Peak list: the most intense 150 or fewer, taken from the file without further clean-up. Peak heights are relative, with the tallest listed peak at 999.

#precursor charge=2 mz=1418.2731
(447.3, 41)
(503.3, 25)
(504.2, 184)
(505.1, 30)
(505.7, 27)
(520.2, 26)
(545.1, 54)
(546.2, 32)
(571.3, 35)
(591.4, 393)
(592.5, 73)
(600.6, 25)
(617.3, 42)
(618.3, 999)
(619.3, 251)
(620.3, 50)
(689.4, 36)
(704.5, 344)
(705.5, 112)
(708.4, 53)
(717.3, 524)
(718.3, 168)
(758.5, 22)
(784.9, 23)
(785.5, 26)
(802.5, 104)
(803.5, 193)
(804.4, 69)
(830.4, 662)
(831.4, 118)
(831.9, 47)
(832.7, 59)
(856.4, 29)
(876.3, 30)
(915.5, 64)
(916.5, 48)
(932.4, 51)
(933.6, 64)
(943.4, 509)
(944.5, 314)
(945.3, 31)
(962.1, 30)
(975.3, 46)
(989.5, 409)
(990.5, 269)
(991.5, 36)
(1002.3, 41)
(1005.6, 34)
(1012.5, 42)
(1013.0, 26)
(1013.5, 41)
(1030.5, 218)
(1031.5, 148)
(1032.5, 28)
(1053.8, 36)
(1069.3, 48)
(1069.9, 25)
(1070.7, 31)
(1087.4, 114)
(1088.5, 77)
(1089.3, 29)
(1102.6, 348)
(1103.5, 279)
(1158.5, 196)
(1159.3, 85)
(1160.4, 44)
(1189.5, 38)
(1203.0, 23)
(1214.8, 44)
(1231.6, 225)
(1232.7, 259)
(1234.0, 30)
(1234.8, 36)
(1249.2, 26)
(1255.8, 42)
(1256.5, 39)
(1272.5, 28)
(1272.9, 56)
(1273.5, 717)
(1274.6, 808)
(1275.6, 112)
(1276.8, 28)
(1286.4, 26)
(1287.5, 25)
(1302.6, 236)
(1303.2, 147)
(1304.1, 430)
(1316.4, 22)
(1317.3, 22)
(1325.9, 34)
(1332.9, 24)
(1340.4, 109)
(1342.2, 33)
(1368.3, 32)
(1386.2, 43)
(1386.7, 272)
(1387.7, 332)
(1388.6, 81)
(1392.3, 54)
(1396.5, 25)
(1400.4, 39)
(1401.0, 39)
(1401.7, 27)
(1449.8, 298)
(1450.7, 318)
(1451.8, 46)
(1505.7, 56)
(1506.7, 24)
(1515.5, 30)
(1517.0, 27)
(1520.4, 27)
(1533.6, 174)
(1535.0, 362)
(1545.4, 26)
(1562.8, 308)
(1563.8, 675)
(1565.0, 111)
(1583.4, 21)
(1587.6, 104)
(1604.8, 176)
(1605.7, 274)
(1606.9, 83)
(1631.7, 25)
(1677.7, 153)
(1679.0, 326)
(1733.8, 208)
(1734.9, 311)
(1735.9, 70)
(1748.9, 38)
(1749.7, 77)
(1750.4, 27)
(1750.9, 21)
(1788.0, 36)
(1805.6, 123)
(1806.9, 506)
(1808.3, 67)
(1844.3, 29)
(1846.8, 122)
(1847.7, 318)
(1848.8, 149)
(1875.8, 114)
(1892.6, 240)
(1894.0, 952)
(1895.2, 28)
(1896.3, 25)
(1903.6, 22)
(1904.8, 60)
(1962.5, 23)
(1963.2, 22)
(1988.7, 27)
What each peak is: y2 +AK[TMT6plex] (447.3); y3 +G (504.2); y4 +S (591.4); y5 +I (704.5); y6 +V (803.5); y8 +GE (989.5); y9 +L (1102.6); y10 +E (1231.6); y11 +A (1302.6); y12 +F (1449.8); y13 +I (1562.8); y15 +AD (1748.9); b3 +[TMT6plex]-ESG (503.3); b4 +D (618.3); b5 +V (717.3); b6 +L (830.4); b7 +L (943.4); b8 +S (1030.5); b9 +G (1087.4); b10 +A (1158.5); b11 +D (1273.5); b12 +I (1386.7); b13 +F (1533.6); b14 +A (1604.8); b15 +E (1733.8); b16 +L (1846.8); y6-H2O (785.5); y16-H2O (1788.0); b8-H2O (1012.5); a6 (802.5); y3 M+1 (505.1); y4 M+1 (592.5); b4 M+1 (619.3); y5 M+1 (705.5); b5 M+1 (718.3); y6 M+1 (804.4); b6 M+1 (831.4); b7 M+1 (944.5); y8 M+1 (990.5); b8 M+1 (1031.5); b9 M+1 (1088.5); y9 M+1 (1103.5); y12 M+1 (1450.7)
Proposed sequence: [TMT6plex]-ESGDVLLSGADIFAELGEVISGAK[TMT6plex] [firm]
Molecular formula: C120[13C]8H209N27[15N]2O42
Calculated monoisotopic mass: 2834.5319 Da
Mass error: -0.1 ppm
Matched intensity: 51%
Bonds covered: 19 of 23
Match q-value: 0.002
Protein's organism: Mus musculus
Observed mass: 2834.532 Da

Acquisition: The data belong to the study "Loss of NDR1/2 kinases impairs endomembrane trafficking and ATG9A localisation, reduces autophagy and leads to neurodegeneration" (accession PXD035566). Taxon: Mus musculus. Experimental condition: strain: C57BL/6J background; material: hippocampus; time: postnatal day 20; extract: total proteome (phospho-enrichment flow-through), high-pH reversed-phase fraction; tmt mix: 5 control and 5 Ndr1/2 double knockout hippocampi; fraction: high-pH fraction 4. Digestion protease: trypsin. Acquisition details: instrument Orbitrap Eclipse, fragmentation CID. Low-resolution MS/MS; allow 0.5 m/z on fragment masses.